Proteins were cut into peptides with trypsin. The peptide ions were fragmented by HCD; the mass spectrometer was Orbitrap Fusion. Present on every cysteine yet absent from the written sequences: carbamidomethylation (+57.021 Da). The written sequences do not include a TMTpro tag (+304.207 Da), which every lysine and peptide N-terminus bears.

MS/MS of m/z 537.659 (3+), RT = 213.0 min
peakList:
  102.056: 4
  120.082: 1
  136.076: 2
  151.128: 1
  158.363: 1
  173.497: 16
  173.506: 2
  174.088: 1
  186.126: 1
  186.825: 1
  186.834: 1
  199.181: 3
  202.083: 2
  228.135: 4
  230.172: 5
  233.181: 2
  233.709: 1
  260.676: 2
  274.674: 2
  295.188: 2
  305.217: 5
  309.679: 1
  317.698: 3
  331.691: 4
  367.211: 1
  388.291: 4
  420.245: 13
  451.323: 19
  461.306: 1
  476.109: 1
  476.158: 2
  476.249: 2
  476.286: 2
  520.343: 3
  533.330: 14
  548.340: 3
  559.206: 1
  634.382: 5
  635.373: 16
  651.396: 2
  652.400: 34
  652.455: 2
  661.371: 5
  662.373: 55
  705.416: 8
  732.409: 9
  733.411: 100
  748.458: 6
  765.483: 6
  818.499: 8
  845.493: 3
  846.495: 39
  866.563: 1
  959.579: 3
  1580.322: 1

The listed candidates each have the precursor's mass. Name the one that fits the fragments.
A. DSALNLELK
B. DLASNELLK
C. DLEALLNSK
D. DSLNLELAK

C - DLEALLNSK. b and y ions that find a matching peak: 2 for A, 3 for B, 9 for C and 2 for D.

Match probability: 99%
Explained peaks: 451.323 y1, 652.400 y3, 765.483 y4, 420.245 b1, 533.330 b2, 662.373 b3, 733.411 b4, 846.495 b5, 959.579 b6, 520.343 y2-H2O, 260.676 y2-H2O++, 635.373 y3-NH3, 317.698 y3-H2O++, 748.458 y4-NH3, 634.382 a3, 705.416 a4, 818.499 a5, 174.088 internal-NS-CO, 202.083 internal-NS, 228.135 internal-LN, 102.056 imm(E), 305.217 intact tag